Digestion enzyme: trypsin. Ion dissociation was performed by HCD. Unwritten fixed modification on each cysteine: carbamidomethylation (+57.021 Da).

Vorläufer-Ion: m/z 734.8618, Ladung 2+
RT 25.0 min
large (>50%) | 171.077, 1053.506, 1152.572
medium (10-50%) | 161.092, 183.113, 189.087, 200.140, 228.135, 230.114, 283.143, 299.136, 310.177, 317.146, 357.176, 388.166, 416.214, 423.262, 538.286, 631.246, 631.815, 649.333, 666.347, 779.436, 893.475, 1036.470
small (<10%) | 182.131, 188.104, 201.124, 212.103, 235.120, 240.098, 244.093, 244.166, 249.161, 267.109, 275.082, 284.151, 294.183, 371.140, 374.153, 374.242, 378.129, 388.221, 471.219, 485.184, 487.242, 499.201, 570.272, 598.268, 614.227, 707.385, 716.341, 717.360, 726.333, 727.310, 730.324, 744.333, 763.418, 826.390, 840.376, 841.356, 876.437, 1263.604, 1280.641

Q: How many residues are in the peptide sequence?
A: 12 residues.

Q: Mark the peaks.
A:
310.177,y2 +YK
423.262,y3 +I
538.286,y4 +D
666.347,y5 +Q
779.436,y6 +I
893.475,y7 +N
1053.506,y8 +C
1152.572,y9 +V
1280.641,y10 +Q
189.087,b2 +ST
317.146,b3 +Q
416.214,b4 +V
1036.470,y8-NH3
1263.604,y10-NH3
631.815,y10-H2O++
171.077,b2-H2O
299.136,b3-H2O
161.092,a2
388.221,a4
200.140,internal-QV-CO
212.103,internal-TQ-H2O
228.135,internal-QV
230.114,internal-TQ
244.093,internal-QD
275.082,internal-CN
357.176,internal-IQD
374.153,internal-VCN
388.166,internal-QVC
471.219,internal-NIQD

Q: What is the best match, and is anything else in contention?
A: STQVCNIQDIYK, probability 0.99

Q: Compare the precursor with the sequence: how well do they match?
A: +4.3 ppm, based on a calculated m/z of 734.8587.

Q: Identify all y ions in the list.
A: y2, y3, y4, y5, y6, y7, y8, y9 and y10.

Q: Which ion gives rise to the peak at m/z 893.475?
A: The annotation at m/z 893.475 is y7, which stands for the last 7 residues (NIQDIYK), charge 1+.